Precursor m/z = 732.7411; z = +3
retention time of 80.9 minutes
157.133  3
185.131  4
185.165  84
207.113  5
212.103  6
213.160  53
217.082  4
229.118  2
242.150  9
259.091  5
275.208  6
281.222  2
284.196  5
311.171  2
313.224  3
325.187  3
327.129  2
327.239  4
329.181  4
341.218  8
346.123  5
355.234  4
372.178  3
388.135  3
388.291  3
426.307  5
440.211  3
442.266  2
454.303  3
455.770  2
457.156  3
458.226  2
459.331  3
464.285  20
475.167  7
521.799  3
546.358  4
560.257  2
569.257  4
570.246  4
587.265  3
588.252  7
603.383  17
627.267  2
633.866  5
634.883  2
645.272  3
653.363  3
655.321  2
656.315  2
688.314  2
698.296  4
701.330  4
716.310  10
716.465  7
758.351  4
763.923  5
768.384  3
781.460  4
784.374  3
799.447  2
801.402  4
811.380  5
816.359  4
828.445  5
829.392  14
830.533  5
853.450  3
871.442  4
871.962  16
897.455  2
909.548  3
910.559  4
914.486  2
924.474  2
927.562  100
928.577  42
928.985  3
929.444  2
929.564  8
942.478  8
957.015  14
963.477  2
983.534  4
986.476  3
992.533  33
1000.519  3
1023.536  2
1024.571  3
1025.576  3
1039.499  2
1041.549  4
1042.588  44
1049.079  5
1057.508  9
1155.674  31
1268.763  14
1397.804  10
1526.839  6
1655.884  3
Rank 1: VLAGLSEEELLDPNLGSALKK
Match confidence: 99%
Modified residues: none | Calculated monoisotopic mass: 2195.2049 Da | Error: -1.6 ppm | Bonds covered: 18 of 20 | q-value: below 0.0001 | Source protein: Polyribonucleotide nucleotidyltransferase (pnp, A1B5P9) | Position in protein: 282-302 | Species: Paracoccus denitrificans | Measured neutral mass: 2195.201 Da | Order not shown by the fragments: P13-N14
Peak assignments: 185.165 is a2 | 212.103 is internal-PN | 213.160 is b2 | 217.082 is internal-SE | 229.118 is internal-LD | 242.150 is internal-LAG | 259.091 is internal-EE | 275.208 is y2 | 284.196 is b3 | 313.224 is a4 | 325.187 is internal-PNL | 327.129 is internal-DPN | 329.181 is internal-AGLS | 341.218 is b4 | 346.123 is internal-SEE | 355.234 is internal-LAGL | 372.178 is internal-EEL | 388.135 is internal-EEE | 388.291 is y3 | 426.307 is a5 | 440.211 is internal-LDPN | 454.303 is b5 | 455.770 is y9-NH3 2+ | 459.331 is y4 | 464.285 is y9 2+ | 475.167 is internal-SEEE | 521.799 is y10 2+ | 546.358 is y5 | 603.383 is y6 | 634.883 is y12 2+ | 716.465 is y7 | 763.923 is y14 2+ | 828.445 is y15 2+ | 871.962 is y16 2+ | 909.548 is y9-H2O | 927.562 is y9 | 957.015 is y18 2+ | 983.534 is y19-H2O 2+ | 992.533 is y19 2+ | 1023.536 is b10-H2O | 1024.571 is y10-H2O | 1025.576 is y10-H2O 13C | 1041.549 is b10 | 1042.588 is y10 | 1049.079 is y20 2+ | 1155.674 is y11 | 1268.763 is y12 | 1397.804 is y13 | 1526.839 is y14 | 1655.884 is y15

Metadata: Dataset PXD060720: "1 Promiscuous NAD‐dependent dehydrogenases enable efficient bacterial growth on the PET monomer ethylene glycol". Species of origin: Paracoccus denitrificans SD1. Proteins were subjected to digestion with trypsin. Mass spectrometer: Orbitrap Exploris 480. Fragmentation method: HCD.